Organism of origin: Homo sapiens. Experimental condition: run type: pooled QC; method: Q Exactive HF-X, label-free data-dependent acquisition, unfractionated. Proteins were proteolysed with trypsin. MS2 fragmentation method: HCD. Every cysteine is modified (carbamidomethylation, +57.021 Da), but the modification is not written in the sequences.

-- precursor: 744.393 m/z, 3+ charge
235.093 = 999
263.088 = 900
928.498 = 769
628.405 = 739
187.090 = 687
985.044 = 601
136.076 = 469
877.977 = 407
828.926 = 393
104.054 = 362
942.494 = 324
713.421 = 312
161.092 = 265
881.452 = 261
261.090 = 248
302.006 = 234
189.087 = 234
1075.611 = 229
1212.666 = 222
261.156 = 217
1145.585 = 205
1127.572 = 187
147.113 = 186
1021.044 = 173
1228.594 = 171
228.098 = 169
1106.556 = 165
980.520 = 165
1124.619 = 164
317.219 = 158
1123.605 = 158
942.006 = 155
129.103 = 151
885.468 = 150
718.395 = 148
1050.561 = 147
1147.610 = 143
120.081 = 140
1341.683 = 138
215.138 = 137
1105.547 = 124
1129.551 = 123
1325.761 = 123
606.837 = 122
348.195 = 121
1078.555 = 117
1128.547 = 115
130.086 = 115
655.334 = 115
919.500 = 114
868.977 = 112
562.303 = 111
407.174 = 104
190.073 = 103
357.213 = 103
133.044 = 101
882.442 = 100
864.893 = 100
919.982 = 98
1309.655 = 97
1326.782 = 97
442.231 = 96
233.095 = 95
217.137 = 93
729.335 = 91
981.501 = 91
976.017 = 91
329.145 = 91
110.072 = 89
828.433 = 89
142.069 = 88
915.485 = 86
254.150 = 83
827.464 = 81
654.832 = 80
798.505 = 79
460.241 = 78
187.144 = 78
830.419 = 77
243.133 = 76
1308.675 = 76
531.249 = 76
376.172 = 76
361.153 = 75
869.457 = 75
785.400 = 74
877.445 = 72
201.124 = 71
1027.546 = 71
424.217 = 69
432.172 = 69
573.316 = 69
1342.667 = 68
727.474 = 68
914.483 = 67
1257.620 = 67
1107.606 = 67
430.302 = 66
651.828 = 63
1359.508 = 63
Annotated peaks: a2 235.093, b2 263.088, y17^2+ 928.498, y6 628.405, y18^2+ 985.044, y16^2+ 877.977, immonium M 104.054, y10 1075.611, y11 1212.666, y1 147.113, y3 317.219, y1-H2O 129.103, y19^2+ 1050.561, y12 1325.761, y11^2+ 606.837, y1-NH3 130.086, y17-H2O^2+ 919.500, y16-H2O^2+ 868.977, y17-NH3^2+ 919.982, y18-H2O^2+ 976.017, immonium H 110.072, y8 798.505, b3 376.172, y16-NH3^2+ 869.457, internal TSQD 432.172, y7 727.474, y4 430.302
Candidates:
- MMITSQDVLHSW[Trp->Kynurenin]AVPTLGLK (0.90)
Monoisotopic mass: 2230.1490 Da
Protein's organism: Homo sapiens
Precursor neutral mass: 2230.157 Da